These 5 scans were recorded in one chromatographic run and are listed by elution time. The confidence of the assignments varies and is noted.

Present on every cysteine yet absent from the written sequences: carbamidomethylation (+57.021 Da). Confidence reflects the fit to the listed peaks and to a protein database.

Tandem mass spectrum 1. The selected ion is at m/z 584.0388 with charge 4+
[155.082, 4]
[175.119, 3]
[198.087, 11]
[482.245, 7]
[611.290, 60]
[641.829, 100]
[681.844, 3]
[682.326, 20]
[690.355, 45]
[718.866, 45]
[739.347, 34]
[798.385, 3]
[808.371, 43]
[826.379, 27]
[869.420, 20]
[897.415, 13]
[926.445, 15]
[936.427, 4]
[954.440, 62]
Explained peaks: 175.12 y1 | 641.83 y13(2+) | 690.36 y14(2+) | 718.87 y15(2+) | 926.45 y20(2+) | 482.25 b5 | 611.29 b6 | 682.33 b7 | 739.35 b8 | 826.38 b9 | 897.42 b10 | 954.44 b11 | 681.84 y14-17(2+) | 808.37 b9-18 | 936.43 b11-18 | 798.39 a9 | 869.42 a10 | 155.08 internal-GP
What it could be:
1. RGPNGEAGSAGPP[Oxidation]GPP[Oxidation]GLRGSP[Oxidation]GSR: doubtful, 30%
2. another sequence or form: leaning, 70%

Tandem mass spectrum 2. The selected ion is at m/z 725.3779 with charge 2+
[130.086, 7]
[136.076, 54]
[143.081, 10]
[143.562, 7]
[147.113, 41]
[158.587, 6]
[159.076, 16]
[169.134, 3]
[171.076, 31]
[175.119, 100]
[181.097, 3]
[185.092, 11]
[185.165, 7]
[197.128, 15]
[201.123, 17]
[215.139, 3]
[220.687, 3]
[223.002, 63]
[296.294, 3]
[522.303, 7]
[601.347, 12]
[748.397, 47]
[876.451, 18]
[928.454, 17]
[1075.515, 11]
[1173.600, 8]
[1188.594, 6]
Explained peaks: 175.12 y1 | 522.30 y4 | 748.40 y6 | 876.45 y7 | 928.45 b9 | 1075.52 b10 | 1188.59 b11 | 1173.60 y10-17 | 171.08 b2-18 | 159.08 internal-SA | 201.12 internal-IS
What it could be:
1. TSAGTRQPQ[Deamidated]FISR: fairly confident, 95%
Precursor mass error: +2.8 ppm
Organism: Homo sapiens

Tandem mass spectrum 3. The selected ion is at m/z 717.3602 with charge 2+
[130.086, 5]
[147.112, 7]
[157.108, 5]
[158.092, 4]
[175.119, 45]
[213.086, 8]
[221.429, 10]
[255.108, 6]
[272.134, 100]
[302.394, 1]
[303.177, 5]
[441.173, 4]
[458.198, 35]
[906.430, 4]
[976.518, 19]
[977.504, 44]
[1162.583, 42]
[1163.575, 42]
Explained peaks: 175.12 y1 | 303.18 y2 | 976.52 y8 | 1162.58 y10 | 272.13 b2 | 458.20 b4 | 906.43 b8 | 157.11 y1-18 | 158.09 y1-17 | 255.11 b2-17 | 441.17 b4-17
What it could be:
1. RN[Deamidated]AN[Deamidated]TFISPQQR: fairly confident, 90%
Precursor mass error: -0.0 ppm
Organism: Homo sapiens

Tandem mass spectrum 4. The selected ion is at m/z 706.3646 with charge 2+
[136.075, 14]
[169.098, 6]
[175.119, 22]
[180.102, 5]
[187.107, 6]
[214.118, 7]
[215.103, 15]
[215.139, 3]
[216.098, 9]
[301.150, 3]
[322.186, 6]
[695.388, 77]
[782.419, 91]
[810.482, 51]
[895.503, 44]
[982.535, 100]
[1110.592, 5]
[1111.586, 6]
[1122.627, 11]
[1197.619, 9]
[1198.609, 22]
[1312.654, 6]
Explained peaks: 175.12 y1 | 322.19 y2 | 695.39 y5 | 782.42 y6 | 895.50 y7 | 982.54 y8 | 1111.59 y9 | 1198.61 y10 | 1312.65 y11 | 214.12 b2 | 301.15 b3 | 136.08 Imm-Y
What it could be:
1. VNSQ[Deamidated]SLSPYLFR: tentative, 50%
2. VN[Deamidated]SQSLSPYLFR: tentative, 45%
The peaks do not settle the modification site.
Organism: Homo sapiens

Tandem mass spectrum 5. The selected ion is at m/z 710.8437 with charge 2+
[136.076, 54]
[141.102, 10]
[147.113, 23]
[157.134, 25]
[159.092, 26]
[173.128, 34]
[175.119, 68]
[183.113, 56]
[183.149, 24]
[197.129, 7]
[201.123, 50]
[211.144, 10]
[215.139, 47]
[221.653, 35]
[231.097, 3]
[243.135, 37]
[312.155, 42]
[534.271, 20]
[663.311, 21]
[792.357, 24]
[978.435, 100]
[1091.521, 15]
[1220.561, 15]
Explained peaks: 175.12 y1 | 534.27 y4 | 663.31 y5 | 792.36 y6 | 978.44 y7 | 1091.52 y8 | 1220.56 y9 | 201.12 b2 | 183.11 b2-18 | 312.16 b3-18 | 173.13 a2 | 215.14 internal-EI-28 | 231.10 internal-TE | 243.14 internal-EI | 159.09 Imm-W
What it could be:
1. VTEIWQ[Deamidated]EVMQ[Deamidated]R: confident, 99%
Precursor mass error: +1.7 ppm
Organism: Homo sapiens

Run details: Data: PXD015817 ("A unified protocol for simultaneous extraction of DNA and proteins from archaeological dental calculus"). The sample under study is from Homo sapiens. Recorded for this sample: material: archaeological dental calculus. Proteins were digested with trypsin. Mass spectrometer used: Q Exactive.